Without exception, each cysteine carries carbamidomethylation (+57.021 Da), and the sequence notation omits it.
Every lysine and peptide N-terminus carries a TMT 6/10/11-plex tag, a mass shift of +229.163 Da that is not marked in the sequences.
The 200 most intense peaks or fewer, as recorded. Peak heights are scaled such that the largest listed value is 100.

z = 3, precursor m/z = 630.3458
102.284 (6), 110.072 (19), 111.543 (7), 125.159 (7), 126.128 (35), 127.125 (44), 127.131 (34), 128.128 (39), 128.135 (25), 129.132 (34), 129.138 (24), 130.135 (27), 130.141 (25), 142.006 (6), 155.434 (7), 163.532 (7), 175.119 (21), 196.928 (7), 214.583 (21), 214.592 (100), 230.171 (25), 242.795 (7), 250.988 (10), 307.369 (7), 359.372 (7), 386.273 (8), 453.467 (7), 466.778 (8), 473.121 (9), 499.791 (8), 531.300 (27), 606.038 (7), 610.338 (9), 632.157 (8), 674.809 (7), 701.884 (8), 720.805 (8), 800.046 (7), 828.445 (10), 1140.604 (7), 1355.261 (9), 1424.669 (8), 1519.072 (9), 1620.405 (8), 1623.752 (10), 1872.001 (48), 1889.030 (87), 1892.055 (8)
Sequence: RETPDENGKTQR 90%
Modifications: only the fixed ones; Intensity explained: 54%; From protein: Lysine-specific demethylase 9 (RSBN1, Q5VWQ0); Species: Homo sapiens; Precursor neutral mass: 1888.016 Da; Order taken from the database: E2-D5, N7-Q11
Peak labels:
reporter ion 126.128
reporter ion 127.125
reporter ion 127.131
reporter ion 128.128
reporter ion 128.135
reporter ion 129.132
reporter ion 129.138
reporter ion 130.135
reporter ion 130.141
y1 175.119
tag ion 230.171
b1 386.273
y6++ 466.778
y7++ 531.300
b5 828.445
p 1889.030

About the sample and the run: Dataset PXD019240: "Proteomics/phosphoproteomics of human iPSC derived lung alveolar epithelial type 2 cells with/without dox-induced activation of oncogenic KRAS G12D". This one is from Homo sapiens. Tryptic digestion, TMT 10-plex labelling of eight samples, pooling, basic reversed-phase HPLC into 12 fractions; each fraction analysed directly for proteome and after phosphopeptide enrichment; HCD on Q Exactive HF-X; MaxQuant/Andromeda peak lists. The sample: strain: iPSC line with NKX2-1 GFP and SFTPC tdTomato reporters; material: iPSC-derived alveolar epithelial type 2 cells; genotype: doxycycline-inducible KRAS G12D in AAVS1; extract: whole proteome; tmt mix: doxycycline vs vehicle. Digestion protease: trypsin. What were the spectra measured on? Q Exactive HF-X. Multiply charged fragments may be listed at their singly charged m/z, since the data were charge-deconvoluted.